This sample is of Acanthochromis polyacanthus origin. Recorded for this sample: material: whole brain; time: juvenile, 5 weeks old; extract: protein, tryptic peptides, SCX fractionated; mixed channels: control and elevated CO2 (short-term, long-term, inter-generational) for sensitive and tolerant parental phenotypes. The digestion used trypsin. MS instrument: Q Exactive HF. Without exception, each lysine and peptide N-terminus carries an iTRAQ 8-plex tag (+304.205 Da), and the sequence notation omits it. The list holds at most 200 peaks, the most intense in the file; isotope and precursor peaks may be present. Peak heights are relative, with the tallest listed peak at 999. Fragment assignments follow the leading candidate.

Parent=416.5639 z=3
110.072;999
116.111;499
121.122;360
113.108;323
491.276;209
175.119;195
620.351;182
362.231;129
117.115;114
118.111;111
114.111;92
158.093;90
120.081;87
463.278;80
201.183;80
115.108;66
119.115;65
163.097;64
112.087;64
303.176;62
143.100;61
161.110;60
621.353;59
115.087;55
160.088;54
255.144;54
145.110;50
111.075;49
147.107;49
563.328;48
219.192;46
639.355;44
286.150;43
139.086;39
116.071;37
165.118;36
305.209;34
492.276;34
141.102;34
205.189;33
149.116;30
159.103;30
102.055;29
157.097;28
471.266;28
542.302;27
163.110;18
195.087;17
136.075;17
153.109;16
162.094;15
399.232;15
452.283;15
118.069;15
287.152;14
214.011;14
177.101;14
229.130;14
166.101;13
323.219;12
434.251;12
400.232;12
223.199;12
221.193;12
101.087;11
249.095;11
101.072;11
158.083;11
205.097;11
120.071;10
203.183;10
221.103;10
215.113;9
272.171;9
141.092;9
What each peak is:
y1 +R	175.119
y3 +GA	303.176
y5 +FI	563.328
y6 +G	620.351
b1 +G	362.231
b2 +E	491.276
y1-NH3	158.093
y2-NH3	229.130
y3-NH3	286.150
y4-NH3	399.232
a2	463.278
internal GF-CO	177.101
internal HG	195.087
internal GF	205.097
immonium E	102.055
immonium H	110.072
immonium R-NH3	112.087
tag reporter	113.108
tag reporter	114.111
tag reporter	115.108
tag reporter	116.111
tag reporter	117.115
tag reporter	118.111
tag reporter	119.115
tag reporter	121.122
immonium H iso1	111.075
y3-NH3 iso1	287.152
b2 iso1	492.276
y6 iso1	621.353
Best candidate: GEHGFIGAR [99%]
Chemical formula: C48[13C]7H86N17[15N]O15
Matched intensity: 75%
Bonds covered: 6 of 8
Protein: Fascin (A0A3Q1GQQ5)
Position in protein: 390-398
Protein's organism: Acanthochromis polyacanthus
Order not shown by the fragments: F5-I6, G7-A8
Apparently also in the isolation window: FRPAAGAPR/3 at m/z 416.25, with y2 272.171, y4 400.232, y5 471.266, y6 542.302, y7 639.355